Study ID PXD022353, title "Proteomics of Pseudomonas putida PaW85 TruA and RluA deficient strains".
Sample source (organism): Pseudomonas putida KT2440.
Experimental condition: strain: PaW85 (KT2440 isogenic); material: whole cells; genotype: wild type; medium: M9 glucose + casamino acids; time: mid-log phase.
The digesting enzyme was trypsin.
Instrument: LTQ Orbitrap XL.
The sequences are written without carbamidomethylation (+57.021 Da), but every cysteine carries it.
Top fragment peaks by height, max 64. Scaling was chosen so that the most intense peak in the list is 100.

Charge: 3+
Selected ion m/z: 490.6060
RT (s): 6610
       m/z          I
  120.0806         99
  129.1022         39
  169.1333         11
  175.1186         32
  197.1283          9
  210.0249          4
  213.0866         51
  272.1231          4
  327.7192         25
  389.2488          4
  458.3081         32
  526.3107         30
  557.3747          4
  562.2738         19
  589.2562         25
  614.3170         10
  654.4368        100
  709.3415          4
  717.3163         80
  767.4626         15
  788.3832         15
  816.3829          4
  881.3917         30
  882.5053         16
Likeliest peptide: RTDSEQVPVIGLR
Match confidence: secure
Next best: nothing close
Chemical formula: C62H108N20O21
Calculated mass: 1468.7998 Da
Share of listed intensity explained: 36%
Bond coverage: 6 of 12
Precursor neutral mass: 1468.796 Da
Residues the ladder does not order: R1-E5, I10-L12
Assigned peaks: 717.32 = b6, 458.31 = y4, 175.12 = y1, 589.26 = b5, 327.72 = y6++, 788.38 = a7, 169.13 = internal-VP-CO, 197.13 = internal-VP, 816.38 = b7, 557.37 = y5